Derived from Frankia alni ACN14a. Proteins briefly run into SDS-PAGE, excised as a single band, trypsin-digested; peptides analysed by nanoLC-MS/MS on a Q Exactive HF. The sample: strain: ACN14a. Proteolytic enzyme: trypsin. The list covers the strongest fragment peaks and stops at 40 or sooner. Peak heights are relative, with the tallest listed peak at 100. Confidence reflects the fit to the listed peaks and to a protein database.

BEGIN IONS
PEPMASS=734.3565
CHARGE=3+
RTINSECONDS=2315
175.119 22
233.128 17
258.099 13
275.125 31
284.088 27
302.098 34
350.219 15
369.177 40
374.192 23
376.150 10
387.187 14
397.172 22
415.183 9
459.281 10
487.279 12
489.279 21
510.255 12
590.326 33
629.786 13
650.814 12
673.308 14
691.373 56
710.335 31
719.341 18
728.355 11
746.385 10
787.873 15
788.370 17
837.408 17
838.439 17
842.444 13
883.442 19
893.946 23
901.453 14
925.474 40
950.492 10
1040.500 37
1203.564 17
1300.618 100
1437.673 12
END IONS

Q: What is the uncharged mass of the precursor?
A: 2200.048 Da, where the mass equals 3 times (m/z − 1.00728).

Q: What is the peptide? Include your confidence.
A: EGDILVHHPYDSFTTSVQR
Certainty: very strong

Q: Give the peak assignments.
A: y1 = 175.12 | internal HH = 275.13 | b3-H2O = 284.09 | b3 = 302.10 | internal LVH = 350.22 | internal VHH = 374.19 | internal PYD = 376.15 | a4 = 387.19 | b4-H2O = 397.17 | b4 = 415.18 | internal LVHH = 487.28 | y4 = 489.28 | b5-H2O = 510.26 | y5 = 590.33 | y11++ = 650.81 | b12-H2O++ = 673.31 | y6 = 691.37 | y12-H2O++ = 710.34 | y12++ = 719.34 | p-H2O+++ = 728.36 | b7-H2O = 746.39 | y13++ = 787.87 | y13++ isotope = 788.37 | y14++ = 837.41 | y7 = 838.44 | b8-H2O = 883.44 | y15++ = 893.95 | b8 = 901.45 | y8 = 925.47 | y16++ = 950.49 | y9 = 1040.50 | y10 = 1203.56 | y11 = 1300.62 | y12 = 1437.67

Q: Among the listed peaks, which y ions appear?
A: y1, y4, y5, y6, y7, y8, y9, y10, y11, y12, y13, y14, y15 and y16.